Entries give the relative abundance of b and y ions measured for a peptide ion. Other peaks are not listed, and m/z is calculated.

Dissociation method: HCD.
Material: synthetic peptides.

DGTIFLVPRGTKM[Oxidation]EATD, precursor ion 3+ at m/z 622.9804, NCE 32
134.045:8%[y1] 173.056:20%[b2]
235.092:21%[y2] 274.103:90%[b3]
306.130:3%[y3] 387.187:6%[b4]
435.172:2%[y4] 534.256:2%[b5]
561.266:39%[y10^2+] 582.208:2%[y5]
610.801:32%[y11^2+] 667.343:47%[y12^2+]
740.877:100%[y13^2+] 797.419:19%[y14^2+]
847.943:1%[y15^2+] 867.448:2%[b16^2+]
1121.526:14%[y10] 1220.594:3%[y11]

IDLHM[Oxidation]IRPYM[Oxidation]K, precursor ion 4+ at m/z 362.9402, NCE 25
147.113:6%[y1] 229.118:8%[b2]
294.148:2%[y2] 355.686:2%[y5^2+]
369.853:31%[y8^3+] 370.194:18%[b6^2+]
407.547:24%[y9^3+] 412.228:7%[y6^2+]
434.883:2%[b10^3+] 445.890:100%[y10^3+]
485.746:18%[y7^2+] 554.276:58%[y8^2+]
626.297:1%[b5] 823.449:2%[y6]
970.485:1%[y7]

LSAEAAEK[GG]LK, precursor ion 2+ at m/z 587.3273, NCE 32
147.113:22%[y1] 201.123:37%[b2]
260.197:13%[y2] 272.160:4%[b3]
387.229:4%[y6^2+] 401.203:10%[b4]
472.240:3%[b5] 487.269:7%[y8^2+]
502.335:26%[y3] 530.785:4%[y9^2+]
631.377:36%[y4] 702.414:72%[y5]
773.452:100%[y6] 902.494:50%[y7]
914.458:7%[b8] 973.531:70%[y8]
1060.563:46%[y9]

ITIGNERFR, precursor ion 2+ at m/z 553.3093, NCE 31
175.119:85%[y1] 215.139:88%[b2]
322.187:20%[y2] 389.701:9%[y6^2+]
446.243:77%[y7^2+] 478.288:48%[y3]
496.767:100%[y8^2+] 721.374:44%[y5]
778.395:43%[y6] 784.431:14%[b7]
891.480:31%[y7] 931.500:27%[b8]
992.527:17%[y8]

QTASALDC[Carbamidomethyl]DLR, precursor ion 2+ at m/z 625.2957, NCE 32
175.119:16%[y1] 230.114:23%[b2]
288.203:100%[y2] 301.151:5%[b3]
388.183:2%[b4] 396.189:12%[y6^2+]
403.230:6%[y3] 459.220:1%[b5]
563.261:41%[y4] 678.288:64%[y5]
791.372:69%[y6] 862.409:40%[y7]
949.441:49%[y8] 1020.478:57%[y9]
1121.526:10%[y10]

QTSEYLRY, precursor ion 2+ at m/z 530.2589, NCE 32
182.081:17%[y1] 230.114:9%[b2]
338.182:32%[y2] 415.706:2%[y6^2+]
439.722:38%[b7^2+] 451.266:48%[y3]
614.330:92%[y4] 743.372:32%[y5]
830.404:100%[y6] 931.452:23%[y7]